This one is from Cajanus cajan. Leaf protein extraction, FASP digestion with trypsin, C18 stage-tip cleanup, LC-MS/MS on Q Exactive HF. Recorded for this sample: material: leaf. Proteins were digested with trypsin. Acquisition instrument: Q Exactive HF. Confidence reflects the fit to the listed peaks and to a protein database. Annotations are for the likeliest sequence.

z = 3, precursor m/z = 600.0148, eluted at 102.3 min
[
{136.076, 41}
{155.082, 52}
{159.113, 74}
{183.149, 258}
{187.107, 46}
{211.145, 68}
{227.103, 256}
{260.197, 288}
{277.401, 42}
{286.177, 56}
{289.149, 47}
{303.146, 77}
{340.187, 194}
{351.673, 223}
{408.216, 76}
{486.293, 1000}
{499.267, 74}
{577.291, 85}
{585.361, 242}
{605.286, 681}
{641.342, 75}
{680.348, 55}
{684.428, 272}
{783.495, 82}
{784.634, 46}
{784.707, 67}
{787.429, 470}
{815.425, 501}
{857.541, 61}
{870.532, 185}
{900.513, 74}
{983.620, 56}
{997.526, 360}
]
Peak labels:
y2: 260.197
y4: 486.293
y5: 585.361
y6: 684.428
y7: 783.495
y8: 870.532
y9: 983.620
b5: 605.286
b5++: 303.146
b6++: 351.673
b7: 815.425
b7++: 408.216
b9-H2O: 997.526
b9-H2O++: 499.267
a5: 577.291
a7: 787.429
int(PG): 155.082
int(SV-CO): 159.113
int(PI-CO): 183.149
int(SV): 187.107
int(PI): 211.145
int(PE): 227.103
int(SVV): 286.177
int(PEL): 340.187
immonium Y: 136.076
Proposed peptide: YRPGMPILSVVVPELK
Estimated probability: 99%
Could also be: n/a
Molecular formula: C84H140N20O21S; Monoisotopic mass: 1797.0223 Da; Error: +0.2 ppm; Bond coverage: 9 of 15; Protein match: Pyruvate kinase (KK1_020749, A0A151UB50); Species: Cajanus cajan